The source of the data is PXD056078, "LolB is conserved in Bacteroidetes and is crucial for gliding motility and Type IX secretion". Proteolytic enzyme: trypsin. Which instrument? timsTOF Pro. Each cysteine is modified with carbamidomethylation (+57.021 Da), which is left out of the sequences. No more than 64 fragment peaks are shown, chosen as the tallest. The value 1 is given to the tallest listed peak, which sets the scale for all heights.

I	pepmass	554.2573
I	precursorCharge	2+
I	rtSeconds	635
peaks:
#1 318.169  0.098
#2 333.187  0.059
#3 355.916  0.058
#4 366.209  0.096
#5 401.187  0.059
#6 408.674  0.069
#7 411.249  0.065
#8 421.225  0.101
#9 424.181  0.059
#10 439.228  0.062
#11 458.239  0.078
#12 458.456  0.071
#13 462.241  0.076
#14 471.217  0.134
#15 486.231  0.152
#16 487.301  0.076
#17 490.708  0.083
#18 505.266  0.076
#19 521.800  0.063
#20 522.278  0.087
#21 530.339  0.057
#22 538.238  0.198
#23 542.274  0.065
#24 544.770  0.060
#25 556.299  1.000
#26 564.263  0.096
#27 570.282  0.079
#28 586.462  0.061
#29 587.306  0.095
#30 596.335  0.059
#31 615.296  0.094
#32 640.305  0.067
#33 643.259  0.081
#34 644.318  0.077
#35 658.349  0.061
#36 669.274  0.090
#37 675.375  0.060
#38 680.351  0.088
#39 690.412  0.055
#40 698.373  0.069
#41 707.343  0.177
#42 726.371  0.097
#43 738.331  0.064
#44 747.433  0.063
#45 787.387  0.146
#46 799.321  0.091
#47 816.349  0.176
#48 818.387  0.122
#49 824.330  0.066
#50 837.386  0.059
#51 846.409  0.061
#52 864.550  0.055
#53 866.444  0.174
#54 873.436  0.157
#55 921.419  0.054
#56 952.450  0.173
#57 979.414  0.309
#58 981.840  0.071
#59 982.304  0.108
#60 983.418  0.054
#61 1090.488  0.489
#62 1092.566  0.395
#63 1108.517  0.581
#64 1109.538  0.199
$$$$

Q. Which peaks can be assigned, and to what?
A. 979.41: y8; 538.24: y5; 707.34: b5; 816.35: y7; 952.45: b8; 421.23: b3-H2O; 669.27: y6; 570.28: b4; 408.67: y7 2+; 439.23: b3

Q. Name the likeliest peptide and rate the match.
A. KYFMHGTSH
Match probability: 0.99

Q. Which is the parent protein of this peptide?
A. Xaa-Pro aminopeptidase (BKM63_04625, A0A1J7CPI7), residues 351 to 359 (shared; other genes: 1).